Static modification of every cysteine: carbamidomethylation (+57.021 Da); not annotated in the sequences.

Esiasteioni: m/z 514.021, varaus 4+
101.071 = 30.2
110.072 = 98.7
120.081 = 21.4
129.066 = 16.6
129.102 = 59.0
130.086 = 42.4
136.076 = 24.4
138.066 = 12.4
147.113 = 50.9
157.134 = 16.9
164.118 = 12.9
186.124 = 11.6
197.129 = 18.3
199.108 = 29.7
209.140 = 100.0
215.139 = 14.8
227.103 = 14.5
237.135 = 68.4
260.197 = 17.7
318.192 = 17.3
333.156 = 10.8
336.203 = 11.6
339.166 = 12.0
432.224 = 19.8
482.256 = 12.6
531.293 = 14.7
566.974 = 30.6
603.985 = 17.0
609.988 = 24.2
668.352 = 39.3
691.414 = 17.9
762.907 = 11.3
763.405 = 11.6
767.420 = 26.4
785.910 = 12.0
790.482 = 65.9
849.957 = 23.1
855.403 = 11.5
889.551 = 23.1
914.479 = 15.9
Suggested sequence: GAPEGVIDRCTHIRVGSTK
Est. probability: 0.60
Fragment assignments: {"101.07": "a2", "110.07": "imm. H", "129.07": "b2", "129.10": "y1-H2O", "130.09": "y1-NH3", "147.11": "y1", "566.97": "y15³⁺", "609.99": "y16³⁺", "762.91": "y13-H2O²⁺", "763.41": "y13-NH3²⁺", "849.96": "y15²⁺", "914.48": "y16²⁺"}

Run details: The sample was obtained from Mus musculus. Sample details: fraction: SAX fraction pH 11. Proteins were digested with trypsin. MS/MS fragmentation: HCD.